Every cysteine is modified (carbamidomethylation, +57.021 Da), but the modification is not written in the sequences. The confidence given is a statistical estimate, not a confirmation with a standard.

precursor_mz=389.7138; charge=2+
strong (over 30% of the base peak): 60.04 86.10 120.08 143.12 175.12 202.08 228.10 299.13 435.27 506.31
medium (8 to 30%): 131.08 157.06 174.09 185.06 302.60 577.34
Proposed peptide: SNAALFR (99%)
Modified residues: none | Formula: C34H55N11O10 | Error: -0.4 ppm | Explained intensity: 74% | Cleavages seen: 4 of 6 | Observed mass: 777.413 Da | Order taken from the database: S1-N2, L5-F6
Fragment annotation: [(435.27, "y3"), (175.12, "y1"), (86.10, "imm. L/I"), (202.08, "b2"), (506.31, "y4"), (120.08, "imm. F"), (60.04, "a1"), (185.06, "b2-17"), (577.34, "y5"), (174.09, "a2")]

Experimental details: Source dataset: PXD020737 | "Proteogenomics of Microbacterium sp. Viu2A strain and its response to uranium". The analysed material came from Microbacterium sp. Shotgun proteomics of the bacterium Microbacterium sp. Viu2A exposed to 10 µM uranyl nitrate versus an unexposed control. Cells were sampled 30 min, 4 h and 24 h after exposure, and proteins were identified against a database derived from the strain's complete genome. Sample details: strain: Viu2A. Cleavage enzyme: trypsin. Measurements were performed with Q Exactive HF as the instrument.